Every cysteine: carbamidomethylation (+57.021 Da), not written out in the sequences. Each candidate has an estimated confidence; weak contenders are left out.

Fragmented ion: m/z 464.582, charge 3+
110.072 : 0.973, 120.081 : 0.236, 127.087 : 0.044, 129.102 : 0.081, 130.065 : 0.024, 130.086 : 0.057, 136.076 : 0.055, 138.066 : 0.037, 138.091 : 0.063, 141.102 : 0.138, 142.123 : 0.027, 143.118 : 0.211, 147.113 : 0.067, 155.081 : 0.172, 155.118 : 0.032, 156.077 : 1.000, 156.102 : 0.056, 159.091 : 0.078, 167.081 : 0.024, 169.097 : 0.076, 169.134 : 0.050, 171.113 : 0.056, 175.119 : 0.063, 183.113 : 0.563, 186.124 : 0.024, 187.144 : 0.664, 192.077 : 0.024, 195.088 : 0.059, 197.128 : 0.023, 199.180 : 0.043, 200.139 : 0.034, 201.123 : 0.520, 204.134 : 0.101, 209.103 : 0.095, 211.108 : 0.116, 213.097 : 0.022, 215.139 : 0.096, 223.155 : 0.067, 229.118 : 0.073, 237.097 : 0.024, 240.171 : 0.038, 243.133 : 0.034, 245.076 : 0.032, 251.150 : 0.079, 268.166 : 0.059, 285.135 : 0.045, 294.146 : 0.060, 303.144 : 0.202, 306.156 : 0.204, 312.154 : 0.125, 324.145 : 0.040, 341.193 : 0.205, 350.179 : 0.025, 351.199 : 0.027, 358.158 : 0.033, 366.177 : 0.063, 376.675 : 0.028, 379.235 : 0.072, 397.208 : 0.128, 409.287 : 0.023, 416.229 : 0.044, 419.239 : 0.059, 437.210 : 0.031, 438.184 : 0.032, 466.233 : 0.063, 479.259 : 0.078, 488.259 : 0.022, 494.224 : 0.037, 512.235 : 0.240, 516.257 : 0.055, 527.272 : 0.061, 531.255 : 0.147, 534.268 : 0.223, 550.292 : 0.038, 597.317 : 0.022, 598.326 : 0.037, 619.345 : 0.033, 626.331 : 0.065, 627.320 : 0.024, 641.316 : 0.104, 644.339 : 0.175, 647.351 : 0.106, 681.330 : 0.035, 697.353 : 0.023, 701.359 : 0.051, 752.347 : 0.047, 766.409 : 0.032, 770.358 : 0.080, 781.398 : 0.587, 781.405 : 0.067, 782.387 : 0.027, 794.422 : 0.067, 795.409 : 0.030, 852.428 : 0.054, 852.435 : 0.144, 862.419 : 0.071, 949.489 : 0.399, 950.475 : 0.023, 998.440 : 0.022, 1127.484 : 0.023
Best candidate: EVTIPAHIDIFH
Confidence: 99%
Other contenders: none
Mods: none | Calculated monoisotopic mass: 1390.7245 Da | Matched intensity: 61% | Bond coverage: 9 of 11 | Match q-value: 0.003 | Specificity: one end was not made by the enzyme | Residues whose order the peaks leave open: E1-V2, T3-I4
Annotated peaks:
y1	156.077
y2	303.144
y3	416.229
y4	531.255
y5	644.339
y6	781.398
y7	852.435
y8	949.489
b2	229.118
y1-H2O	138.066
y2-H2O	285.135
y5-H2O	626.331
b2-H2O	211.108
b3-H2O	312.154
a2	201.123
internal PA-CO	141.102
internal PA	169.097
internal TI-CO	187.144
internal TI-H2O	197.128
internal AH	209.103
internal TI	215.139
internal HI-CO	223.155
internal HI	251.150
internal PAH	306.156
internal HID	366.177
internal IPAH	419.239
internal HIDI	479.259
internal PAHID	534.268
internal PAHIDI	647.351
immonium H	110.072
immonium F	120.081

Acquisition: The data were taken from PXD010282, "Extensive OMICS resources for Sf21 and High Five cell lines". Species in the dataset: Spodoptera frugiperda and Trichoplusia ni. Recorded for this sample: strain: Sf21; material: cells; extract: tryptic peptides, high pH reversed-phase prefractionated; method: MaxQuant Andromeda peak list, HCD FTMS. The peptides come from proteins digested with trypsin. Processing: isotope clusters collapsed and converted to charge 1; other peaks left as measured.